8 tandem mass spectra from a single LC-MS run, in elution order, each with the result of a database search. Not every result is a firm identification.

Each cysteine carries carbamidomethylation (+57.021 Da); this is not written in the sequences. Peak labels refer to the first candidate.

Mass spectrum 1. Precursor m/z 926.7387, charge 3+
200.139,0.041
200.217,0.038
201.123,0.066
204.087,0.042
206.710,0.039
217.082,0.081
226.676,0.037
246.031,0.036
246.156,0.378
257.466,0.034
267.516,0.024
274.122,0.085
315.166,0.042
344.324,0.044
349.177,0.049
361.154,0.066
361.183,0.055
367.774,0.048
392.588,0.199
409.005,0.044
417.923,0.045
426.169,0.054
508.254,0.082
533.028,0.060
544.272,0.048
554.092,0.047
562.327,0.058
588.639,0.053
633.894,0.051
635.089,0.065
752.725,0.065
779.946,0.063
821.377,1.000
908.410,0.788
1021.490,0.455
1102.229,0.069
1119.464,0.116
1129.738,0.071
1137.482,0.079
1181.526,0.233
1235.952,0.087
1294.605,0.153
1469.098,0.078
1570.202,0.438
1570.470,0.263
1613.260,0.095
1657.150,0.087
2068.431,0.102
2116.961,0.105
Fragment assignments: {"246.156": "y2", "361.183": "y3", "508.254": "y4", "821.377": "y7", "908.410": "y8", "1021.490": "y9", "1181.526": "y10", "1294.605": "y11", "217.082": "b2", "1137.482": "b10", "1119.464": "b10-H2O", "201.123": "int LS", "274.122": "int LC", "361.154": "int CLS", "426.169": "int FYD"}
Putative peptide: SELSGHFYDTM[+15.9949]EALCLSPSEFDAR
Conf.: highly likely
Modifications: oxidation on M11
Backbone bonds with an ion: 10 of 23
Taxon: Schistosoma mansoni
Observed mass: 2777.194 Da

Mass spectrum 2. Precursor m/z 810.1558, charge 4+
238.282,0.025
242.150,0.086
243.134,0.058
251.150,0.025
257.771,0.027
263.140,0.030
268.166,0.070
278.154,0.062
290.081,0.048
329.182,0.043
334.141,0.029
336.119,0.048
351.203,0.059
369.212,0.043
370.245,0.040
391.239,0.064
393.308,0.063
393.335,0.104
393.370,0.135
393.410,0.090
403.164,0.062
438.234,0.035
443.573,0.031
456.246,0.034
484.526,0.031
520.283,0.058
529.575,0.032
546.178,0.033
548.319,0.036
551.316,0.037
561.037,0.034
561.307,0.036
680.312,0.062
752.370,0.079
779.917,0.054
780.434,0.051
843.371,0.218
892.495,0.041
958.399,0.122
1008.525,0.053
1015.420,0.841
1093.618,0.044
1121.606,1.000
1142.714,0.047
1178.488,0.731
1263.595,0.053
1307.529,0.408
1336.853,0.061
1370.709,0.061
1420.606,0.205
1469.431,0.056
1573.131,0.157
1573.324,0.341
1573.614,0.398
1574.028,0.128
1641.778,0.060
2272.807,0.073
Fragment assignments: {"278.154": "y2", "391.239": "y3", "520.283": "y4", "680.312": "y5", "843.371": "y6", "958.399": "y7", "1015.420": "y8", "1178.488": "y9", "1307.529": "y10", "1420.606": "y11", "370.245": "b3", "1008.525": "b9", "1121.606": "b10", "561.307": "b10^2+", "779.917": "b15-H2O^2+", "1093.618": "a10", "242.150": "int IQ", "243.134": "int LE", "268.166": "int PLG", "290.081": "int CE", "329.182": "int SLQ", "334.141": "int FDA", "336.119": "int YGD", "369.212": "int PLGT", "403.164": "int CEL", "456.246": "int PLGTS"}
Putative peptide: KIQPAHFDALPLGTSLQLEYGDYCELMK
Conf.: highly likely
Modifications: only the fixed ones
Backbone bonds with an ion: 13 of 27
Taxon: Schistosoma mansoni
Observed mass: 3236.594 Da

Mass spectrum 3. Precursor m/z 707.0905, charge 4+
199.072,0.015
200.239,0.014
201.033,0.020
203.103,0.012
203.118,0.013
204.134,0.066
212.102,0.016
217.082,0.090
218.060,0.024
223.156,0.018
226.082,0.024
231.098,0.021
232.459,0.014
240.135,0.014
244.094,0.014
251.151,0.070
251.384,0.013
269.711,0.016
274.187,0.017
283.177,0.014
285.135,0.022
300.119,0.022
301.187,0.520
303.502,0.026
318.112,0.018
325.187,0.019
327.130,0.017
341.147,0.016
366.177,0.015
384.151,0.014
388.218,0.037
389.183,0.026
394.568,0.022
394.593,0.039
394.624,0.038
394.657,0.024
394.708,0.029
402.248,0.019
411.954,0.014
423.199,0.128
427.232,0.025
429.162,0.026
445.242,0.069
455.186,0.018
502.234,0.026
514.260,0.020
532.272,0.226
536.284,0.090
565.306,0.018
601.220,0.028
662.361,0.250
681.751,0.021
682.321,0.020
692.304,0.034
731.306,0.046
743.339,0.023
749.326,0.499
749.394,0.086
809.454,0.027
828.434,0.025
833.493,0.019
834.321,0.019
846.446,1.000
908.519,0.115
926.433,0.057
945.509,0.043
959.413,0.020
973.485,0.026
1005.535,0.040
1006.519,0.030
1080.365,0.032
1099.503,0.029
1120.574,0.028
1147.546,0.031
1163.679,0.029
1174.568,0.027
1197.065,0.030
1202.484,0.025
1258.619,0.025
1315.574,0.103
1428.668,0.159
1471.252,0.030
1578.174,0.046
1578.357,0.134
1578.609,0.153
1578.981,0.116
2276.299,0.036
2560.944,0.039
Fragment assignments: {"204.134": "y2", "301.187": "y3", "388.218": "y4", "445.242": "y5", "532.272": "y6", "692.304": "y7", "749.326": "y8", "1147.546": "y12", "217.082": "b2", "731.306": "b6", "959.413": "b8", "1315.574": "b11", "1428.668": "b12", "283.177": "y3-H2O", "427.232": "y5-H2O", "514.260": "y6-H2O", "423.199": "y9-NH3^2+", "199.072": "b2-H2O", "300.119": "b3-H2O", "429.162": "b4-H2O", "366.177": "int HDI"}
Putative peptide: SETEFHDINEIIHLGDIIGCSGSPGK
Conf.: almost certain
Modifications: only the fixed ones
Backbone bonds with an ion: 13 of 25
Taxon: Schistosoma mansoni
Observed mass: 2824.333 Da
Likely also present: LKNEPNLVLAAMDATANDVPSPYQVR (4+, m/z 707.37): y2 274.187, y3 402.248, y4 565.306, y5 662.361, y6 749.394, b7 809.454, y7 846.446, b8 908.519, b11 1163.679

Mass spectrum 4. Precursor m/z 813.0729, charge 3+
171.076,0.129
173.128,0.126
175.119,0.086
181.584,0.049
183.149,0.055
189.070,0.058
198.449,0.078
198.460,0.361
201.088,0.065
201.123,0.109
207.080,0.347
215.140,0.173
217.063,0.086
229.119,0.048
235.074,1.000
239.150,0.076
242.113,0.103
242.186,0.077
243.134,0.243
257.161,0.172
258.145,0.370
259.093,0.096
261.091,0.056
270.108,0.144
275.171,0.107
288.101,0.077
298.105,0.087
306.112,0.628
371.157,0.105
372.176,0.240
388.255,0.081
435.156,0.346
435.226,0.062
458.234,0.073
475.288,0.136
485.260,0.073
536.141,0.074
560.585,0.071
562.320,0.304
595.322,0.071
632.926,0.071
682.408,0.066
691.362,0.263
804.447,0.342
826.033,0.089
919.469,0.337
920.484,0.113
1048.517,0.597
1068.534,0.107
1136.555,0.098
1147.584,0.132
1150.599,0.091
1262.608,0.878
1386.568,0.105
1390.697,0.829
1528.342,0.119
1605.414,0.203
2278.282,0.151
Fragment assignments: {"275.171": "y2", "388.255": "y3", "475.288": "y4", "562.320": "y5", "691.362": "y6", "804.447": "y7", "919.469": "y8", "1048.517": "y9", "1147.584": "y10", "1262.608": "y11", "1390.697": "y12", "235.074": "b2", "306.112": "b3", "435.156": "b4", "257.161": "y2-H2O", "258.145": "y2-NH3", "171.076": "b2-CH4SO", "217.063": "b2-H2O", "242.113": "b3-CH4SO", "288.101": "b3-H2O", "371.157": "b4-CH4SO", "207.080": "a2", "173.128": "int SL-CO", "201.088": "int AE", "201.123": "int SL", "215.140": "int EI-CO", "229.119": "int VE", "242.186": "int LK", "243.134": "int EI", "259.093": "int EE", "372.176": "int EIE", "485.260": "int IEEL"}
Putative peptide: M[+15.9949]SAEIEELKKDVEDLESSLQK
Conf.: almost certain
Modifications: oxidation on M1
Backbone bonds with an ion: 14 of 20
Observed mass: 2436.197 Da

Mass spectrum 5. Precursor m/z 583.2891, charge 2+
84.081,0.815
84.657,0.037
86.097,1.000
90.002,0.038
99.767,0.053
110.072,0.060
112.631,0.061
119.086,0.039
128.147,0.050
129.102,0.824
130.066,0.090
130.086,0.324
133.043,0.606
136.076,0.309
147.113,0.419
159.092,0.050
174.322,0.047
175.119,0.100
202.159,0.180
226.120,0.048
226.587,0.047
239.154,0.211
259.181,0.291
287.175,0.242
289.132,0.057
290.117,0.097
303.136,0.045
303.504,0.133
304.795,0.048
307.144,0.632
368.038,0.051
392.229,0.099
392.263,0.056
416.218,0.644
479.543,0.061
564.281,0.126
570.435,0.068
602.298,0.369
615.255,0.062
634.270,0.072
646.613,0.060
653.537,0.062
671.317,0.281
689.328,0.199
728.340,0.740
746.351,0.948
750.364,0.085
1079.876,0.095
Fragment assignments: {"147.113": "y1", "307.144": "y2", "750.364": "y6", "303.136": "b2", "416.218": "b3", "129.102": "y1-H2O", "130.086": "y1-NH3", "289.132": "y2-H2O", "290.117": "y2-NH3", "84.081": "immonium K-NH3", "86.097": "immonium L/I", "133.043": "immonium C(cam)"}
Putative peptide: [+42.0106]-M[+15.9949]LISNKNCK
Conf.: almost certain
Modifications: acetylation on the N-terminus and oxidation on M1
Backbone bonds with an ion: 4 of 8
Taxon: Schistosoma mansoni
Observed mass: 1164.564 Da

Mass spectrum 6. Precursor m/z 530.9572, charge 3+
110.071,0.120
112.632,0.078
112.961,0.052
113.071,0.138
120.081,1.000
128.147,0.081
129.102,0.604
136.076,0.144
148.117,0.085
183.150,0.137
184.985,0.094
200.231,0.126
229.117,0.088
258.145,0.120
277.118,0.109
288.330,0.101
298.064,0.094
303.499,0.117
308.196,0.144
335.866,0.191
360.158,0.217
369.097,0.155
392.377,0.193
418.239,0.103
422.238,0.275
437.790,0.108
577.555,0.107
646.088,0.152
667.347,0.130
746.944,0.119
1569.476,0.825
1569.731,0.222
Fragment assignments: {"422.238": "y3", "229.117": "b2", "360.158": "b3", "667.347": "b6", "129.102": "y1-H2O", "258.145": "y2-NH3", "308.196": "int LPP", "120.081": "immonium F"}
Putative peptide: IDMLPPIEFIFQK
Conf.: highly likely
Modifications: none
Backbone bonds with an ion: 4 of 12
Observed mass: 1589.850 Da

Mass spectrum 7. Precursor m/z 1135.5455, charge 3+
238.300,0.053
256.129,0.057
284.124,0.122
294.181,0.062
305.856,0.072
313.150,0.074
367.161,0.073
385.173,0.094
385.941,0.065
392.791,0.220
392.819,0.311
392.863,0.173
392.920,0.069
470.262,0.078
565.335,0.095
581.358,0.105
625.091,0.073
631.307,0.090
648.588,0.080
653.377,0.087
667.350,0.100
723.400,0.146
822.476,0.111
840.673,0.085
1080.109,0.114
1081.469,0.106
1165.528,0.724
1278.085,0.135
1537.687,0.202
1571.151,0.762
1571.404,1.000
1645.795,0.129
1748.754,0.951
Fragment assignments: {"294.181": "y2", "1165.528": "y9", "1748.754": "y14", "470.262": "b5", "565.335": "b6-H2O", "723.400": "b8-H2O", "822.476": "b9-H2O", "256.129": "int GTP", "284.124": "int PGE", "385.173": "int PGET", "631.307": "int PGETVF"}
Putative peptide: TGTPILGTVWPGETVFPDFSHPSAEDWWFK
Conf.: about even
Observed mass: 3403.615 Da

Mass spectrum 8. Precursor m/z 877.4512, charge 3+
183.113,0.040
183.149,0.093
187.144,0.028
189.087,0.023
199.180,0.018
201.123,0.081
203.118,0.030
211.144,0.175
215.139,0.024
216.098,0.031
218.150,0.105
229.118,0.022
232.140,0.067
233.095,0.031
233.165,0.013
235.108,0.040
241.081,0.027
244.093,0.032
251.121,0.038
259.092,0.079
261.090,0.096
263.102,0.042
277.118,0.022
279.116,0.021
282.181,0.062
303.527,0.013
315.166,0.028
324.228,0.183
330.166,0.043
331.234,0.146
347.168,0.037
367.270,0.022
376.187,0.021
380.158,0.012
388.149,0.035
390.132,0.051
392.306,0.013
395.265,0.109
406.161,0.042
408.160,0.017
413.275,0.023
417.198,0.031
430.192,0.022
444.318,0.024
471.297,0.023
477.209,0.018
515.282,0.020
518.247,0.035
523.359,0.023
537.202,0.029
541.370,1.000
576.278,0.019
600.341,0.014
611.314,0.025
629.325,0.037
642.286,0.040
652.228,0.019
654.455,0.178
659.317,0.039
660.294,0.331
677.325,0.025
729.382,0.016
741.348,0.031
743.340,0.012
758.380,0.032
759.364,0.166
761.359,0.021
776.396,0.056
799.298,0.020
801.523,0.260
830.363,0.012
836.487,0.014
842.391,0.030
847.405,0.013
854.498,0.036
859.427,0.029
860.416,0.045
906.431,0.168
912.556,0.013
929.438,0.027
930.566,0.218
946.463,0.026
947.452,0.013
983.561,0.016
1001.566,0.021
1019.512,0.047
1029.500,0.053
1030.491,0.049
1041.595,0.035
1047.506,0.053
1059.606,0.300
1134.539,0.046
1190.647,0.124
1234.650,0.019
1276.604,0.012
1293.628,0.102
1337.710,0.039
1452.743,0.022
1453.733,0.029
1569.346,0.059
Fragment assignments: {"218.150": "y2", "331.234": "y3", "444.318": "y4", "541.370": "y5", "654.455": "y6", "801.523": "y7", "930.566": "y8", "1059.606": "y9", "1190.647": "y10", "1337.710": "y11", "1452.743": "y12", "201.123": "b2", "515.282": "b5", "629.325": "b6", "776.396": "b7", "1293.628": "b12", "912.556": "y8-H2O", "1041.595": "y9-H2O", "183.113": "b2-H2O", "282.181": "b3-H2O", "611.314": "b6-H2O", "758.380": "b7-H2O", "759.364": "b7-NH3", "859.427": "b8-H2O", "860.416": "b8-NH3", "946.463": "b9-H2O", "947.452": "b9-NH3", "1047.506": "b10-H2O", "1276.604": "b12-NH3", "183.149": "int IP-CO", "187.144": "int TI-CO", "189.087": "int TS", "211.144": "int IP", "215.139": "int TI", "216.098": "int NT", "229.118": "int ID", "233.095": "int ME-CO", "235.108": "int DF-CO", "241.081": "int EE-H2O", "251.121": "int FM-CO", "259.092": "int EE", "261.090": "int ME", "263.102": "int DF", "277.118": "int EF", "279.116": "int FM", "315.166": "int TVN", "324.228": "int IPL", "330.166": "int TID", "376.187": "int IDF", "388.149": "int EEF-H2O", "390.132": "int MEE", "395.265": "int PLLA", "406.161": "int EEF", "408.160": "int FME", "417.198": "int STID", "471.297": "int FIPL", "477.209": "int NTNF", "537.202": "int FMEE"}
Putative peptide: VTVNTNFTSTIDFMEEFIPLLAK
Conf.: almost certain
Modifications: none
Backbone bonds with an ion: 15 of 22
Taxon: Schistosoma mansoni
Observed mass: 2629.332 Da

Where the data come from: Source species: Schistosoma mansoni. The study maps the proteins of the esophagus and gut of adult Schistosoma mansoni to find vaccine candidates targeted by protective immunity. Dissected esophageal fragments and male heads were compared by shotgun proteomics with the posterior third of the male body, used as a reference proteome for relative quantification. Conditions of this sample: material: esophageal fragment; time: adult, 45 days after mouse infection. The protein sample was treated with trypsin for digestion.